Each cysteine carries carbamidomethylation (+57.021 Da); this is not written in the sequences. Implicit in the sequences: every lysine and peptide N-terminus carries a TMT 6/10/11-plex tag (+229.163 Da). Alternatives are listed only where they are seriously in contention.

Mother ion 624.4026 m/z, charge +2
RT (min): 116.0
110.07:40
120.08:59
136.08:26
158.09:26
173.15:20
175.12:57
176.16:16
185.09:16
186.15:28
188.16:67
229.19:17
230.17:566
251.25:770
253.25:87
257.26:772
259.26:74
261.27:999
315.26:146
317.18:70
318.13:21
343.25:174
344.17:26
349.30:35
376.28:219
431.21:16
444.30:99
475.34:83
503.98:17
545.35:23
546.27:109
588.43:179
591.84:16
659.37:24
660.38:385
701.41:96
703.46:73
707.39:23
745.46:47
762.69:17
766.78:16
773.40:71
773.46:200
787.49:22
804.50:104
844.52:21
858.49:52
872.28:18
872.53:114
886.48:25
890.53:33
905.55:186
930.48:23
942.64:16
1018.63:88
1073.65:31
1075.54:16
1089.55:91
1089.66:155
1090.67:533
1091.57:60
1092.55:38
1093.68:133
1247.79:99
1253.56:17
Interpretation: LTTDLVK
Confidence in the match: 0.99
Molecular formula: C51[13C]8H104N10[15N]2O16
Monoisotopic mass: 1246.7902 Da
Explained intensity: 36%
Backbone bonds with an ion: 6 of 6
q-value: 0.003
Protein: Collagen, type VI, alpha (MGAL_10B022863, A0A8B6H779)
Species: Mytilus galloprovincialis
Measured neutral mass: 1246.791 Da
Residues the ladder does not order: none
Peak identities: y1 at 376.28, y2 at 475.34, y3 at 588.43, y4 at 703.46, y5 at 804.50, y6 at 905.55, b1 at 343.25, b2 at 444.30, b3 at 545.35, b4 at 660.38, b5 at 773.46, b6 at 872.53, a1 at 315.26, a5 at 745.46, p at 1247.79, internal TTD at 318.13, internal TTDL at 431.21, intact tag at 230.17

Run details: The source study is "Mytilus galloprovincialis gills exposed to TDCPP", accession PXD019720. The sample is from Mytilus galloprovincialis. Protein digestion was performed with trypsin. Mass spectrometer used: LTQ Orbitrap Elite.